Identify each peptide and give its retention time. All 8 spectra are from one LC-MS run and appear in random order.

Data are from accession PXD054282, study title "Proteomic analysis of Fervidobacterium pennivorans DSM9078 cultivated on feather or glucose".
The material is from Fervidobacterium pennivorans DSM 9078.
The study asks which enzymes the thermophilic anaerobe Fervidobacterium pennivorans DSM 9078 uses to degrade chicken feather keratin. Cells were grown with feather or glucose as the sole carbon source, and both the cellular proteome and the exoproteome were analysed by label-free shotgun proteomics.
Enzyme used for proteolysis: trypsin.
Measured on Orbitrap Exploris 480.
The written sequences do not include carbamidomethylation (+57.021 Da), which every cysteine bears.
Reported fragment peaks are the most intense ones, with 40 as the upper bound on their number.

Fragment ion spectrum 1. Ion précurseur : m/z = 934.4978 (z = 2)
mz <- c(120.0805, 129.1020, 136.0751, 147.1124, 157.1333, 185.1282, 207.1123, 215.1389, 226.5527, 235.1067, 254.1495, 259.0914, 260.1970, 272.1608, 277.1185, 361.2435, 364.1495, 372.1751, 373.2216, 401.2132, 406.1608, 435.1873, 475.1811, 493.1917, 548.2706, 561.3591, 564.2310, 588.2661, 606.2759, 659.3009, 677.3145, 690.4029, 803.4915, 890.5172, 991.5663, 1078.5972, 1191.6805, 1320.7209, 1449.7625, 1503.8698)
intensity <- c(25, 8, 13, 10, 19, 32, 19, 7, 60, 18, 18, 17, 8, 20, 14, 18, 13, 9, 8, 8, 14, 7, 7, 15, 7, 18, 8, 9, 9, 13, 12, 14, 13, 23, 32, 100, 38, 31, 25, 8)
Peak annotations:
- 147.11: y1+ +K
- 260.20: y2+ +L
- 361.24: y3+ +T
- 561.36: y5+ +SL
- 690.40: y6+ +E
- 803.49: y7+ +I
- 890.52: y8+ +S
- 991.57: y9+ +T
- 1078.60: y10+ +S
- 1191.68: y11+ +I
- 1320.72: y12+ +E
- 1449.76: y13+ +E
- 185.13: b2+ +LA
- 272.16: b3+ +S
- 548.27: b5+ +FE
- 677.31: b6+ +E
- 129.10: y1-H2O+
- 254.15: b3-H2O+
- 401.21: b4-H2O+
- 659.30: b6-H2O+
- 157.13: a2+
- 207.11: internal-SF-CO
- 215.14: internal-LT
- 235.11: internal-SF
- 259.09: internal-EE
- 277.12: internal-FE
- 364.15: internal-SFE
- 372.18: internal-EEI
- 406.16: internal-FEE
- 435.19: internal-ASFE
- 493.19: internal-SFEE
- 120.08: imm(F)
ID: LASFEEISTSIESLTLK 99%
RT: 99.0 min

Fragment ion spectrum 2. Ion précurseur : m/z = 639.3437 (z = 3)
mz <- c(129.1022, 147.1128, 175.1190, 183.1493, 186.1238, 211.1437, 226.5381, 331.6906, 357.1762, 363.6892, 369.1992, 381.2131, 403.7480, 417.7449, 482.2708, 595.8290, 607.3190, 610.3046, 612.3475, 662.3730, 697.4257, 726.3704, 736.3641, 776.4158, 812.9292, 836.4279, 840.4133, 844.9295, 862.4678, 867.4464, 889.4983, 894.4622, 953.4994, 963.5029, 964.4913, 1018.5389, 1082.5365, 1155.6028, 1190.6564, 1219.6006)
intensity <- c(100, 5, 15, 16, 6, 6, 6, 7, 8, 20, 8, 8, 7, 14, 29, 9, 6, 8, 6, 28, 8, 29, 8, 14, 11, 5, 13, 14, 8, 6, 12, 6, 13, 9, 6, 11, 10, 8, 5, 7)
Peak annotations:
- 175.12: y1+ +R
- 369.20: y3+ +GH
- 726.37: y6+ +PM(ox)L
- 363.69: y6++
- 840.41: y7+ +N
- 953.50: y8+ +L
- 1082.54: y9+ +E
- 1219.60: y10+ +H
- 610.30: y10++
- 844.93: y14++
- 894.46: y15++ +V
- 697.43: b6+
- 417.74: b7++ +H
- 482.27: b8++ +E
- 1190.66: b10+ +LN
- 595.83: b10++
- 662.37: y6-CH4SO+
- 331.69: y6-CH4SO++
- 776.42: y7-CH4SO+
- 889.50: y8-CH4SO+
- 1018.54: y9-CH4SO+
- 1155.60: y10-CH4SO+
- 812.93: y14-CH4SO++
- 862.47: y15-CH4SO++
- 211.14: b2-NH3+
- 357.18: internal-VEQ
ID: KVVEQLHELNPM(ox)LGHR 99%
RT: 32.3 min

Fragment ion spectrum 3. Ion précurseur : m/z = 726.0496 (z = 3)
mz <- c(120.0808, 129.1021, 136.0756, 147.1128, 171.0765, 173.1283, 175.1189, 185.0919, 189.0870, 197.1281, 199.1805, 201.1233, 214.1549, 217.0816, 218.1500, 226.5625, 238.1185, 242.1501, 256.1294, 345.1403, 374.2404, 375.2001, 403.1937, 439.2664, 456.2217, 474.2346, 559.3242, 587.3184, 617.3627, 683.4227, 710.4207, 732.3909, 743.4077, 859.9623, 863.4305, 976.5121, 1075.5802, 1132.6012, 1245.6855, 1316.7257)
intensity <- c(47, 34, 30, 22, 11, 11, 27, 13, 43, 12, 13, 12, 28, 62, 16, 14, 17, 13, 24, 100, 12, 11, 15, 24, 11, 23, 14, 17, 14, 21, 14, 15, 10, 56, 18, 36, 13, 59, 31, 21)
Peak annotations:
- 147.11: y1+ +K
- 218.15: y2+ +A
- 374.24: y4+ +GV
- 617.36: y6+ +KD
- 732.39: y7+ +D
- 863.43: y8+ +M
- 976.51: y9+ +L
- 1075.58: y10+ +V
- 1132.60: y11+ +G
- 1245.69: y12+ +L
- 1316.73: y13+ +A
- 859.96: y17++
- 217.08: b2+ +SE
- 345.14: b3+ +Q
- 129.10: y1-H2O+
- 201.12: y2-NH3+
- 189.09: a2+
- 185.09: internal-PS
- 214.15: internal-QI-CO
- 238.12: internal-PSA-H2O
- 242.15: internal-QI
- 256.13: internal-PSA
- 474.23: internal-PSAFA
- 587.32: internal-PSAFAL
- 120.08: imm(F)
ID: SEQIPSAFALGVLMDKDGVAK 99%
RT: 87.0 min

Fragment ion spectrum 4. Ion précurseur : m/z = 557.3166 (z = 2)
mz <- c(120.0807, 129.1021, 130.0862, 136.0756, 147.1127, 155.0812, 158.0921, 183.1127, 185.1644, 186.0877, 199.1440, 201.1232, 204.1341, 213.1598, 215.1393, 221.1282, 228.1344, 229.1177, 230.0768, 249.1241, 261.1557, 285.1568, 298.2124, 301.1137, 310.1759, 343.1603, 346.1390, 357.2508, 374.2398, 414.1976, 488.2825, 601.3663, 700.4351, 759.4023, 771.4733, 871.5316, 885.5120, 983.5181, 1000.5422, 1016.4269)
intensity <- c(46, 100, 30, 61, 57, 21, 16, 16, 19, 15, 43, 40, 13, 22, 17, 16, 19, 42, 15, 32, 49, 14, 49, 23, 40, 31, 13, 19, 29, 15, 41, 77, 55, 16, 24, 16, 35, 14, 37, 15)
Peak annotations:
- 147.11: y1+ +K
- 204.13: y2+ +G
- 261.16: y3+ +G
- 374.24: y4+ +I
- 488.28: y5+ +N
- 601.37: y6+ +I
- 700.44: y7+ +V
- 771.47: y8+ +A
- 885.51: y9+ +N
- 1000.54: y10+ +D
- 229.12: b2+ +ID
- 343.16: b3+ +N
- 414.20: b4+ +A
- 129.10: y1-H2O+
- 130.09: y1-NH3+
- 983.52: y10-NH3+
- 201.12: a2+
- 158.09: internal-NA-CO
- 185.16: internal-VI-CO
- 186.09: internal-NA
- 213.16: internal-VI
- 228.13: internal-IN
- 230.08: internal-DN
- 285.16: internal-NAV
- 301.11: internal-DNA
ID: IDNAVINIGGK 99%
RT: 49.2 min

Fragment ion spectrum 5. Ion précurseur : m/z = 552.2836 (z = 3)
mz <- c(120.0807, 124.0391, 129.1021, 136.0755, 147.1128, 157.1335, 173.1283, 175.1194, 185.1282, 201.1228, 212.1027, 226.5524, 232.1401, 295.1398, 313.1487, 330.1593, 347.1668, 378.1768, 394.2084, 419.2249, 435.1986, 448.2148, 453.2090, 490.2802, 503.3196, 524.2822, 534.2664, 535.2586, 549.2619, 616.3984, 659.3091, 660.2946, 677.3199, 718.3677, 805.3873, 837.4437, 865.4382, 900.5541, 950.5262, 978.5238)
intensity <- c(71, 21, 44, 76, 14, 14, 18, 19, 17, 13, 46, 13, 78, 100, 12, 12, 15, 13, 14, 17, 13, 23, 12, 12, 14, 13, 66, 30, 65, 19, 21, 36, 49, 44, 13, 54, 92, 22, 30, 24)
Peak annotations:
- 175.12: y1+ +R
- 232.14: y2+ +G
- 347.17: y3+ +D
- 448.21: y4+ +T
- 549.26: y5+ +T
- 677.32: y6+ +Q
- 490.28: b4+
- 718.37: b6+ +PM
- 865.44: b7+ +F
- 978.52: b8+ +I
- 659.31: y6-H2O+
- 660.29: y6-NH3+
- 330.16: y6-H2O++
- 837.44: a7+
- 950.53: a8+
- 120.08: imm(F)
- 136.08: imm(Y)
ID: YGLRPMFIQTTDGR 99%
RT: 59.7 min

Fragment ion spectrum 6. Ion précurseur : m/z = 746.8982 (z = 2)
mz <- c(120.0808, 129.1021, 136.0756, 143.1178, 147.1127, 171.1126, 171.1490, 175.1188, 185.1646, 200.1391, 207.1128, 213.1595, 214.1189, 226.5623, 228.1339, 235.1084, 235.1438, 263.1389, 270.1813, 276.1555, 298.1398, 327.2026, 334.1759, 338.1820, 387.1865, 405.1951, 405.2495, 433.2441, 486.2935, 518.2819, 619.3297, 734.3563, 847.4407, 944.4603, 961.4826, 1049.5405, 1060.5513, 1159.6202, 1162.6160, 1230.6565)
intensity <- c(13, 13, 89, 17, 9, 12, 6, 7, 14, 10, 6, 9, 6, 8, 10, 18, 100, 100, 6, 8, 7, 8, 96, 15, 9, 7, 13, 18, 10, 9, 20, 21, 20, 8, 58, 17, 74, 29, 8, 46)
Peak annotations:
- 147.11: y1+ +K
- 276.16: y2+ +E
- 405.20: y3+ +E
- 518.28: y4+ +L
- 619.33: y5+ +T
- 734.36: y6+ +D
- 847.44: y7+ +L
- 961.48: y8+ +N
- 1060.55: y9+ +V
- 1159.62: y10+ +V
- 1230.66: y11+ +A
- 263.14: b2+ +VY
- 334.18: b3+ +A
- 433.24: b4+ +V
- 129.10: y1-H2O+
- 387.19: y3-H2O+
- 944.46: y8-NH3+
- 235.14: a2+
- 405.25: a4+
- 143.12: internal-AV-CO
- 171.11: internal-AV
- 200.14: internal-NL-CO
- 207.11: internal-YA-CO
- 214.12: internal-VN
- 228.13: internal-NL
- 235.11: internal-YA
- 270.18: internal-AVV
- 327.20: internal-VNL
- 136.08: imm(Y)
ID: VYAVVNLDTLEEK 99%
RT: 74.0 min

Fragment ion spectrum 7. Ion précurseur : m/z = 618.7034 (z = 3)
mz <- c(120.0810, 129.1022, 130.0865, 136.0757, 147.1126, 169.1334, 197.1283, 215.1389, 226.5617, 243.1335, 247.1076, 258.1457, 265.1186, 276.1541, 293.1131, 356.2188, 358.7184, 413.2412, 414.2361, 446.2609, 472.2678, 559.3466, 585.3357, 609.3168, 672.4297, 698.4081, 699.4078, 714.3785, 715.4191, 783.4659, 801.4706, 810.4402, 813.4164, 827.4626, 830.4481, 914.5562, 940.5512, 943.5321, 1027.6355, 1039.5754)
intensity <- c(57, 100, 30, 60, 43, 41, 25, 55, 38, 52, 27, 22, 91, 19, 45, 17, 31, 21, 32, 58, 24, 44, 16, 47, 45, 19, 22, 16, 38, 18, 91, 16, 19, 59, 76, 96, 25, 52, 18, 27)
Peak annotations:
- 147.11: y1+ +K
- 276.15: y2+ +E
- 446.26: y4+ +GL
- 559.35: y5+ +L
- 672.43: y6+ +I
- 801.47: y7+ +E
- 914.56: y8+ +I
- 1027.64: y9+ +I
- 243.13: b2+ +IE
- 699.41: b6+
- 827.46: b7+ +Q
- 414.24: b7++
- 940.55: b8+ +I
- 129.10: y1-H2O+
- 130.09: y1-NH3+
- 258.15: y2-H2O+
- 783.47: y7-H2O+
- 810.44: b7-NH3+
- 215.14: a2+
- 356.22: internal-IIE
- 413.24: internal-EILG
ID: IEKLSQQIIEILGLEK 99%
RT: 95.6 min

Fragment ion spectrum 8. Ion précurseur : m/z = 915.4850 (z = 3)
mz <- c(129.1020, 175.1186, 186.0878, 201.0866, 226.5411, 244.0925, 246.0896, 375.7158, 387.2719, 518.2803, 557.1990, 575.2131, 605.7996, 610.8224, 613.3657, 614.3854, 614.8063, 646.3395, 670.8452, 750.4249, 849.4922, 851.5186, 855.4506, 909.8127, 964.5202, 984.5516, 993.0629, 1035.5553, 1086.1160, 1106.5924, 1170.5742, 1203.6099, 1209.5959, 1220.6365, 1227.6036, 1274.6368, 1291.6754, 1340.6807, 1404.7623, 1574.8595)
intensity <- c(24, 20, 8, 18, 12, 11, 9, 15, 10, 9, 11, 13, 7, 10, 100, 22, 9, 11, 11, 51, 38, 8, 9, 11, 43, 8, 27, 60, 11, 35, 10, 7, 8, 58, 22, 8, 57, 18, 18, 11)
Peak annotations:
- 175.12: y1+ +R
- 387.27: y3+ +LV
- 613.37: y5+ +PE
- 750.42: y6+ +H
- 375.72: y6++
- 849.49: y7+ +V
- 964.52: y8+ +D
- 1035.56: y9+ +A
- 518.28: y9++
- 1106.59: y10+ +A
- 1220.64: y11+ +N
- 610.82: y11++
- 1291.68: y12+ +A
- 646.34: y12++
- 1404.76: y13+ +L
- 1574.86: y15+ +GL
- 993.06: y19++
- 201.09: b2+ +EA
- 575.21: b5+ +MNE
- 1170.57: b11+
- 1227.60: b12+ +G
- 1340.68: b13+ +L
- 670.85: b13++
- 855.45: b17++
- 1203.61: y11-NH3+
- 1274.64: y12-NH3+
- 984.55: y19-NH3++
- 557.20: b5-H2O+
- 1209.60: b12-H2O+
- 909.81: parent-NH3+++
- 186.09: internal-AN
- 244.09: internal-NE
- 246.09: internal-MN
ID: EAMNEGKPLSIGLLANAADVHPELVR 99%
RT: 78.9 min